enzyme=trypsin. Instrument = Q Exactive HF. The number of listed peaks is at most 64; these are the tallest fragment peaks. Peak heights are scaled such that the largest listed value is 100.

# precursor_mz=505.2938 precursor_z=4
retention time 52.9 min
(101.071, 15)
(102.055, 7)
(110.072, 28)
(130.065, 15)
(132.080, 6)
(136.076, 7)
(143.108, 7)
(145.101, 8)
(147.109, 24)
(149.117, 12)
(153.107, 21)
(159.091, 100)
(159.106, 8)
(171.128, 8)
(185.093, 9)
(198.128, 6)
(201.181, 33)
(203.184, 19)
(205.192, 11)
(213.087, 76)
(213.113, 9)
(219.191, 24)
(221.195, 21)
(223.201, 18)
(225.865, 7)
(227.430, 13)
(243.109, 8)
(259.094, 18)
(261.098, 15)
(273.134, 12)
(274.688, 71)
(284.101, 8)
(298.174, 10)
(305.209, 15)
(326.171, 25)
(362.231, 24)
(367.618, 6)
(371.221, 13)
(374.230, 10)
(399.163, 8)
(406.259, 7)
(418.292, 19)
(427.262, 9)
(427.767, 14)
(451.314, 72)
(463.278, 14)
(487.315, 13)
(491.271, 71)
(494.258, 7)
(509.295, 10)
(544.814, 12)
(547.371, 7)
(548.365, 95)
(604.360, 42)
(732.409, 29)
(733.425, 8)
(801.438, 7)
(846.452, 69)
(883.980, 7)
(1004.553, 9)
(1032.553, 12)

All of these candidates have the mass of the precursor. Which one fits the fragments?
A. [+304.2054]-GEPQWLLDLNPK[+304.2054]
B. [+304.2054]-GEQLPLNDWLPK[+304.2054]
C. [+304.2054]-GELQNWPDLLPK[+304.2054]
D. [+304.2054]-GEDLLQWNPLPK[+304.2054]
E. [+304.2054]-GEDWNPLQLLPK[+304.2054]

Which one? C, [+304.2054]-GELQNWPDLLPK[+304.2054]. The matched b and y ions number 5 for A, 6 for B, 8 for C, 5 for D and 5 for E.

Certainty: very strong
Assigned peaks: 101.071 -> imm Q | 102.055 -> imm E | 159.091 -> imm W | 243.109 -> int(QN) | 274.688 -> y2++ | 305.209 -> intact tag | 326.171 -> int(PDL) | 362.231 -> b1 | 399.163 -> int(WPD) | 451.314 -> y1 | 463.278 -> a2 | 491.271 -> b2 | 548.365 -> y2 | 604.360 -> b3 | 732.409 -> b4 | 846.452 -> b5